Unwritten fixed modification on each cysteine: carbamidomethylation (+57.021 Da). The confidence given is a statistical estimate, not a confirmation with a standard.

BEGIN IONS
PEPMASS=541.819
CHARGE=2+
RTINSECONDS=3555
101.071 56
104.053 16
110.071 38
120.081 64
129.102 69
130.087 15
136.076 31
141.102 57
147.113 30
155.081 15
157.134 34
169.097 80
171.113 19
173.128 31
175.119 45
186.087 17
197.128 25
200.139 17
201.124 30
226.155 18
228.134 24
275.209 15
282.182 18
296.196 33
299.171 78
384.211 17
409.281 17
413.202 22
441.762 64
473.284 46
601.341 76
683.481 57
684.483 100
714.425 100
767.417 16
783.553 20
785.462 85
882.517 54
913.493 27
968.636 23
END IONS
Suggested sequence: LSPALQAQVR
Certainty: high, 99%
Not ruled out: nothing close
Matched intensity: 43%
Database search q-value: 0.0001
Protein: HECT-type E3 ubiquitin transferase (DPMN_017284, A0A9D4NEX0)
Neutral mass: 1081.623 Da
Residues whose order the peaks leave open: L1-S2, A7-V9
Identified fragments:
| m/z | ion |
|---|---|
| 175.119 | y1 |
| 473.284 | y4 |
| 601.341 | y5 |
| 714.425 | y6 |
| 785.462 | y7 |
| 882.517 | y8 |
| 441.762 | y8²⁺ |
| 201.124 | b2 |
| 173.128 | a2 |
| 282.182 | int(PAL) |
| 299.171 | int(AQV) |
| 101.071 | immonium Q |

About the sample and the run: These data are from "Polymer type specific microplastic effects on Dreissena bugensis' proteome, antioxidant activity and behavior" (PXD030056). The analysed material came from Dreissena rostriformis bugensis. Experimental condition: material: digestive gland. For digestion, trypsin was used. The mass spectrometer used for acquisition was Q Exactive HF-X.